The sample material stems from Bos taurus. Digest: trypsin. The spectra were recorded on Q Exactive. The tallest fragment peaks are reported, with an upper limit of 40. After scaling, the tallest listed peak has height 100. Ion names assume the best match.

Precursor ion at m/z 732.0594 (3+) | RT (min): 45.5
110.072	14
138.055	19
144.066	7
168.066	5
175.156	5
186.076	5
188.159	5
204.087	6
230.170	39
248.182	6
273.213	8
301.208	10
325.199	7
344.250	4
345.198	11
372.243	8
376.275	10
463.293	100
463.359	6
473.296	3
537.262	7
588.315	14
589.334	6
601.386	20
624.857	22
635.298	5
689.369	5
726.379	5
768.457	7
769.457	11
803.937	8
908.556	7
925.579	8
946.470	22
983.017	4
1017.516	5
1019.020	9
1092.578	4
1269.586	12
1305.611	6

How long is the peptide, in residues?
It contains 18 residues.

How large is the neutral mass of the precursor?
It comes to 2193.156 Da, via (m/z − 1.00728) × 3.

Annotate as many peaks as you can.
  376.275 y1
  601.386 y4
  925.579 y7
  463.293 y7++
  589.334 y9++
  624.857 y10++
  803.937 y14++
  301.208 b1
  372.243 b2
  473.296 b3
  588.315 b4
  689.369 b5
  946.470 b8
  1017.516 b9
  1269.586 b11
  635.298 b11++
  908.556 y7-NH3
  273.213 a1
  344.250 a2
  726.379 prec-NH3+++
  325.199 int. PAR
  110.072 imm(H)
  230.170 tag ion

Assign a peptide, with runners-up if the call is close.
(+229.16)-AATDTAADAHDPARPGAK(+229.16)
Chance of being right: 99%

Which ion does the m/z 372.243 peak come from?
m/z 372.243 is due to b2, that is, the first 2 residues (AA), charge 1+.